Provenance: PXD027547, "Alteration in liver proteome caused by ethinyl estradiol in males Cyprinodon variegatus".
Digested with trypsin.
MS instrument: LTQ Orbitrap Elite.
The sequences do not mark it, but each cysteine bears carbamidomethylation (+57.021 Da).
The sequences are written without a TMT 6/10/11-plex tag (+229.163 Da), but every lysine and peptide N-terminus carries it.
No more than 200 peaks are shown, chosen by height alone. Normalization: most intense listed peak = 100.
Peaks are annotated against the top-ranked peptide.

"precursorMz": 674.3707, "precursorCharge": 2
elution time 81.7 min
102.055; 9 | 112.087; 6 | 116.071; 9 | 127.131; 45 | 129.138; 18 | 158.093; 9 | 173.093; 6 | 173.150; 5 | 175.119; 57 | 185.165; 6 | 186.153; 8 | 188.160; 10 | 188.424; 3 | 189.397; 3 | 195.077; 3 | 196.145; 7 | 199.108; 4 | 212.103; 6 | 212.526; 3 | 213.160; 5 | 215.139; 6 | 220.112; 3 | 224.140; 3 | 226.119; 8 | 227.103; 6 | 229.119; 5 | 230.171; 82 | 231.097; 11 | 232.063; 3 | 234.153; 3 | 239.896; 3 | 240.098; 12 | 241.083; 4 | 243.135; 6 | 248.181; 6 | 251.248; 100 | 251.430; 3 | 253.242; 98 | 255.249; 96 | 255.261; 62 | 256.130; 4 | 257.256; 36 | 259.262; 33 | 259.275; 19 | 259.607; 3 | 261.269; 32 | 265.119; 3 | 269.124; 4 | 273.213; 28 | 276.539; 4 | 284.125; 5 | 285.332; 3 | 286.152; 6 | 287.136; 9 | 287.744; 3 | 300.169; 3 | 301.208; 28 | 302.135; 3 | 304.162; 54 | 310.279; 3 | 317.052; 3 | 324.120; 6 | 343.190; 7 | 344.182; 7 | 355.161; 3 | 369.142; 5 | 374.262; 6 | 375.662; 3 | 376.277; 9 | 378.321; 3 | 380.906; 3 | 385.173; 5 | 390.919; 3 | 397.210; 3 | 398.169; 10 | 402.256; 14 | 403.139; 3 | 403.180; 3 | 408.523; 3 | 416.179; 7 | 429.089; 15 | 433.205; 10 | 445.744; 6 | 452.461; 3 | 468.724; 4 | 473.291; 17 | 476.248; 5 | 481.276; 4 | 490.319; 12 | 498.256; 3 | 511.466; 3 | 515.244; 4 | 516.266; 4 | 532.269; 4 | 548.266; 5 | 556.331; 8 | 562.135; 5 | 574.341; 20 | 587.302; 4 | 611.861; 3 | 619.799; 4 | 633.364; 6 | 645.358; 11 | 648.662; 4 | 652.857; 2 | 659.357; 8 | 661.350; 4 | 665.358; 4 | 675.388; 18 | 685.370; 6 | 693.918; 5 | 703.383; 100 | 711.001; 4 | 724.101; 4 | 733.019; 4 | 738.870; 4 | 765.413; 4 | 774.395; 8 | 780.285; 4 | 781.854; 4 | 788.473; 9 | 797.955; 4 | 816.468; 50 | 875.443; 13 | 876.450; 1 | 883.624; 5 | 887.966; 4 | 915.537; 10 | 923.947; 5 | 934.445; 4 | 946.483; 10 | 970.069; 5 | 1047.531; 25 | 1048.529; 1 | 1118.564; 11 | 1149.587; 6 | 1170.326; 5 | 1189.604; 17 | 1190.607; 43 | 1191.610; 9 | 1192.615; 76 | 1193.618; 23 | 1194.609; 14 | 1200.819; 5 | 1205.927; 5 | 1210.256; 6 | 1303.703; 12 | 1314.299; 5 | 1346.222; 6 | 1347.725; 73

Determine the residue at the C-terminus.
Arginine [R].

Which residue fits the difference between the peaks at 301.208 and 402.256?
The step is 101.048; threonine (T) has residue mass 101.048 and matches it.

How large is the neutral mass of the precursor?
1346.727 Da = 2 × (m/z − 1.00728).

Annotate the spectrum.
{"703.383": "b5", "230.171": "tag ion", "1347.725": "precursor", "175.119": "y1", "304.162": "y2", "816.468": "b6", "127.131": "reporter ion", "301.208": "b1", "273.213": "a1", "1047.531": "y9", "574.341": "b4", "675.388": "a5", "129.138": "reporter ion", "473.291": "b3", "402.256": "b2", "875.443": "y7", "645.358": "y5", "915.537": "b7", "946.483": "y8", "433.205": "y3", "102.055": "imm E", "158.093": "y1-NH3", "788.473": "a6", "287.136": "y2-NH3", "556.331": "b4-H2O", "774.395": "y6", "416.179": "y3-NH3", "344.182": "TEL internal", "685.370": "b5-H2O", "374.262": "a2", "112.087": "imm R-NH3", "286.152": "y2-H2O", "284.125": "ATE-H2O internal", "532.269": "y4", "665.358": "precursor-H2O^2", "515.244": "y4-NH3", "403.180": "TATE internal", "302.135": "ATE internal", "1048.529": "y9 isotope", "876.450": "y7 isotope"}

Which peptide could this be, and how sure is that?
- ATATELVEER: 0.99

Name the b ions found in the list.
b1, b2, b3, b4, b5, b6 and b7.